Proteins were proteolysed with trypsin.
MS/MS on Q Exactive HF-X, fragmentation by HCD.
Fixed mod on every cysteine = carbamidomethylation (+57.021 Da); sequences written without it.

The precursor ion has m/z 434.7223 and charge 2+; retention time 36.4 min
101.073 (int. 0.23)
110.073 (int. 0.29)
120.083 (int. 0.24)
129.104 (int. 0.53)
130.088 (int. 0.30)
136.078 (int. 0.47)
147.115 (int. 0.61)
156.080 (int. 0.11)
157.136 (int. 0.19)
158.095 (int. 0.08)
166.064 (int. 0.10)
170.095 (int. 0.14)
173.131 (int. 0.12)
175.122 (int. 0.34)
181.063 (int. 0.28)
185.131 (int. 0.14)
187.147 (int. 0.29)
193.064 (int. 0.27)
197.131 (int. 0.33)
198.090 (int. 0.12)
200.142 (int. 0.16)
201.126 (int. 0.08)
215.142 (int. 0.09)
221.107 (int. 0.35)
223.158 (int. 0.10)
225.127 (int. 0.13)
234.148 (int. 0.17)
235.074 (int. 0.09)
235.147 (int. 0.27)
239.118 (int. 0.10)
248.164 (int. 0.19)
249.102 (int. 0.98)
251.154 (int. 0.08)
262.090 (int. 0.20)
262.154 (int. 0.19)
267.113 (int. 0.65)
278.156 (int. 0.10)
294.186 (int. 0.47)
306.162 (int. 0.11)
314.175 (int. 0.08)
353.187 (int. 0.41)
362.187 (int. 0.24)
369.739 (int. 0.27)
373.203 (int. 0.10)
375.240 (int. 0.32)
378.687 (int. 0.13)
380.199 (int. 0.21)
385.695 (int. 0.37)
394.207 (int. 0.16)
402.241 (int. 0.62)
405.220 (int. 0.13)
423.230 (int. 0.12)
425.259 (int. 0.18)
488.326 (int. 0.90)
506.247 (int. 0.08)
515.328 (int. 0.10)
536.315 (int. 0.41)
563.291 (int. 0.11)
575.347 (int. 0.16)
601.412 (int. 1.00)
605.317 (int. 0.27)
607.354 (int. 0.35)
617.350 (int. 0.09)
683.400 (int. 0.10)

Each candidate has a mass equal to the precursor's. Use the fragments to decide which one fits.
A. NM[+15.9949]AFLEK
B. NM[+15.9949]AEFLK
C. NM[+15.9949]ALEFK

Best fit: C

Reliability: 99%
Assigned peaks:
mz,ion
120.083,imm. F
129.104,y1-H2O
130.088,y1-NH3
147.115,y1
198.090,b2-CH4SO
262.090,b2
294.186,y2
405.220,y3-H2O
423.230,y3
536.315,y4
607.354,y5